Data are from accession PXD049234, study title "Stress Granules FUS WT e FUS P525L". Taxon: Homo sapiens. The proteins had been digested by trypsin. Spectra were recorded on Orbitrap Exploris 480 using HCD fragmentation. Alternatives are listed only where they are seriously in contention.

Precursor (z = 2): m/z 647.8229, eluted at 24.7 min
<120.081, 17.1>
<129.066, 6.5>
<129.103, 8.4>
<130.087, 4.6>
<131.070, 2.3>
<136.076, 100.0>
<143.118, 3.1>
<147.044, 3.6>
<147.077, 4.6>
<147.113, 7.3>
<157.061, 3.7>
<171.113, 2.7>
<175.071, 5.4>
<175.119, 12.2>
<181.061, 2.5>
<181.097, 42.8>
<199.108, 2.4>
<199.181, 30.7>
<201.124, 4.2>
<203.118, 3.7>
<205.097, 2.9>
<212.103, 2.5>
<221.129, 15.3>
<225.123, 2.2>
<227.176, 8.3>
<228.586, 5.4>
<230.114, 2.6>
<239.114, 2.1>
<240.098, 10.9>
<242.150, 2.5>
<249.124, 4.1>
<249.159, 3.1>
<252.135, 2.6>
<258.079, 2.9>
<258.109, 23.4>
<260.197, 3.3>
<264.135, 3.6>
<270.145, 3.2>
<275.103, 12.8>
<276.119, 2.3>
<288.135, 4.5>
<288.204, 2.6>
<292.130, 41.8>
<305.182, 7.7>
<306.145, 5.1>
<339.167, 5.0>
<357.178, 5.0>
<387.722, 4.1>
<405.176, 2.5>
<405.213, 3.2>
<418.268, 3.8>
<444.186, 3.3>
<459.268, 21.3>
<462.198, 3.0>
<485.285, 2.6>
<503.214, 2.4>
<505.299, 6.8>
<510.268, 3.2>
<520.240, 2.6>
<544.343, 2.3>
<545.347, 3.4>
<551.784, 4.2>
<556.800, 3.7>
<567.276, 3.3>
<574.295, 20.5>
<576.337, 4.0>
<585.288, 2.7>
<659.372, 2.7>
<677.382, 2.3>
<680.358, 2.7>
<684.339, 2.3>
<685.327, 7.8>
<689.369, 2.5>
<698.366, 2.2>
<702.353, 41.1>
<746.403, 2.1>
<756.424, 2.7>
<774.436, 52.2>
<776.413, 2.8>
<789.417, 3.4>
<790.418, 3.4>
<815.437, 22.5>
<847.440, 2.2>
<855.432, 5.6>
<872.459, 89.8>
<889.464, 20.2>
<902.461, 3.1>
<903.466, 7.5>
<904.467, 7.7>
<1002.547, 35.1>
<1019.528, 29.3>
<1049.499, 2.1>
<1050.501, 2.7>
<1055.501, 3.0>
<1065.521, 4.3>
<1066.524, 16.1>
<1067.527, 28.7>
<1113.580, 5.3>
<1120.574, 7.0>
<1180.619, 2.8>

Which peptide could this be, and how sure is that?
SSTFGLQDGNLR
Chance of being right: 0.99

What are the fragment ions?
120.081	imm F
147.077	a(2)
157.061	b(2)-H2O
175.071	b(2)
175.119	y(1)
258.109	b(3)-H2O
276.119	b(3)
288.135	TFG-H2O internal
288.204	y(2)
306.145	TFG internal
357.178	LQD internal
405.176	b(4)-H2O
459.268	y(4)
462.198	b(5)-H2O
510.268	y(9)++
551.784	y(10)-H2O++
574.295	y(5)
684.339	y(6)-H2O
685.327	y(6)-NH3
702.353	y(6)
815.437	y(7)
855.432	y(8)-NH3
872.459	y(8)
1019.528	y(9)
1120.574	y(10)

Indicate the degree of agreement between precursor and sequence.
-0.1 ppm, based on a calculated m/z of 647.8229.

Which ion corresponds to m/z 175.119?
Assignment for m/z 175.119: y(1), i.e. the last residue (R), charge 1+.

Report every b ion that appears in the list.
b2 and b3.

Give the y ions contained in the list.
y1, y2, y4, y5, y6, y7, y8, y9 and y10.